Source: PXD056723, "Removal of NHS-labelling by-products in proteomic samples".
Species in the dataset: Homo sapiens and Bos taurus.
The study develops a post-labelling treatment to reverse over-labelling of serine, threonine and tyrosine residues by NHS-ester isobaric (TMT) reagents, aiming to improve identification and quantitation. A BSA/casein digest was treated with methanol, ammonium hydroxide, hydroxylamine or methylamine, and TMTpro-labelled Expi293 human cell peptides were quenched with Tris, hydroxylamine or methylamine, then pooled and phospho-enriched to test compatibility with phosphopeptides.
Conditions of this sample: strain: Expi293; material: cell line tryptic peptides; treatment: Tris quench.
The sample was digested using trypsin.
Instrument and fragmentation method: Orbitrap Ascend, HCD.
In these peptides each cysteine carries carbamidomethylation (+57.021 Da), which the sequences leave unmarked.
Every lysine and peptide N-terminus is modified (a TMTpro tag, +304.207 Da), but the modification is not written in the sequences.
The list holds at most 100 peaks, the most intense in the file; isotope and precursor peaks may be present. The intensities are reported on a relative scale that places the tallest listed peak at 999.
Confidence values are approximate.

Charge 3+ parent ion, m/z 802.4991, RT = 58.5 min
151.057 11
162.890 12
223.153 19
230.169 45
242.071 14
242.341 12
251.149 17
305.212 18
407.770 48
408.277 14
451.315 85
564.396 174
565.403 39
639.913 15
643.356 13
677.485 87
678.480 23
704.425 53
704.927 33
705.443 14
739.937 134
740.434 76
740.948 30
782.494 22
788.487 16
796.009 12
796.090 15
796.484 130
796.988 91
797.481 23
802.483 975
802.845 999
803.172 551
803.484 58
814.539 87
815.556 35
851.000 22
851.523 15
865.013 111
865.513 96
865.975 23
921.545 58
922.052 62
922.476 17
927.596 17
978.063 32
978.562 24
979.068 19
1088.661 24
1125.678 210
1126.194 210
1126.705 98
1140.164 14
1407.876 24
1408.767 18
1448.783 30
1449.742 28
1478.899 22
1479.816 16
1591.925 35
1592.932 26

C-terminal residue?
Lysine (K)

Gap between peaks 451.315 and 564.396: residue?
Delta = 113.081; match: leucine or isoleucine (L/I) (residue mass 113.084).

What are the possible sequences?
LKGSGNLEAIHIIK, probability 0.99

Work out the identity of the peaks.
223.153 IH-CO internal; 251.149 IH internal; 305.212 cleaved tag; 407.770 y4^2; 451.315 y1; 564.396 y2; 565.403 y2 M+1; 639.913 b7^2; 677.485 y3; 704.425 b8^2; 704.927 b8^2 M+1; 739.937 b9^2; 740.434 b9^2 M+1; 796.484 b10^2; 796.988 b10^2 M+1; 814.539 y4; 865.013 b11^2; 865.513 b11^2 M+1; 921.545 b12^2; 922.052 b12^2 M+1; 1478.899 b9; 1591.925 b10; 1592.932 b10 M+1

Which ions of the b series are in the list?
b7, b8, b9, b10, b11 and b12.

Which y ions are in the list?
y1, y2, y3 and y4.

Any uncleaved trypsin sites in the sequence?
No cut occurred after K2, so the count is 1.

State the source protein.
T-complex protein 1 subunit beta (CCT2, P78371, Homo sapiens), residues 190 to 203.